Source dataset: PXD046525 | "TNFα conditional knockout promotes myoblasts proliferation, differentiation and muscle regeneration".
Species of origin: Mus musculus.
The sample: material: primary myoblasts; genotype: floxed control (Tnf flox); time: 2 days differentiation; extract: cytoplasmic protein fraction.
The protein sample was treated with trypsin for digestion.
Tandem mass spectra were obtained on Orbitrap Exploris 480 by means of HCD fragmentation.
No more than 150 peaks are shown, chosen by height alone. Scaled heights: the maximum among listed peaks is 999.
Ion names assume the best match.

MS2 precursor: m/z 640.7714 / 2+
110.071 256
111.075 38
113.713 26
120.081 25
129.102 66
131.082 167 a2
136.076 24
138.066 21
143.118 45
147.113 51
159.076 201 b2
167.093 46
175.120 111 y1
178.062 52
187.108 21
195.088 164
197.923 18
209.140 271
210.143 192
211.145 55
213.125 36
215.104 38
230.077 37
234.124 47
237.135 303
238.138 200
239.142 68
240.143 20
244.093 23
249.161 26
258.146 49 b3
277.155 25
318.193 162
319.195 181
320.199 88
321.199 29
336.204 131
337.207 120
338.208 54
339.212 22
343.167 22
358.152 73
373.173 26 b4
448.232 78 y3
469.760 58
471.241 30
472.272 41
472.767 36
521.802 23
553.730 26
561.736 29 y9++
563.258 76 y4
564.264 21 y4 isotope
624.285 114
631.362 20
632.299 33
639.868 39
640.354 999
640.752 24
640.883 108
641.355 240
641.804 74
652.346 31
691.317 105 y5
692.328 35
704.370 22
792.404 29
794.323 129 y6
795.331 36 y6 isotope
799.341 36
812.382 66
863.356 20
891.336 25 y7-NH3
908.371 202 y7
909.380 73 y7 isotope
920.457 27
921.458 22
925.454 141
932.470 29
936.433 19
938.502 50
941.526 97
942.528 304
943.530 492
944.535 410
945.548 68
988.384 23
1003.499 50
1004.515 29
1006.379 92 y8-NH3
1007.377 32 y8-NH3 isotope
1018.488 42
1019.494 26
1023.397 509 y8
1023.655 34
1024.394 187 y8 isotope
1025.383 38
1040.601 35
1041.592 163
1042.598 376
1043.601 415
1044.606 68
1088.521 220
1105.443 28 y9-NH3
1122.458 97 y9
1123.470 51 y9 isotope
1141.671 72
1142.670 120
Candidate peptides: {"SAVDNCQDSWR": "99%"}
Elemental formula: C51H77N17O20S | Intensity explained: 21% | Bond coverage: 8 of 10 | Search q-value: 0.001 | Source protein: 6-phosphogluconate dehydrogenase, decarboxylating (Pgd, Q9DCD0) | Neutral mass: 1279.528 Da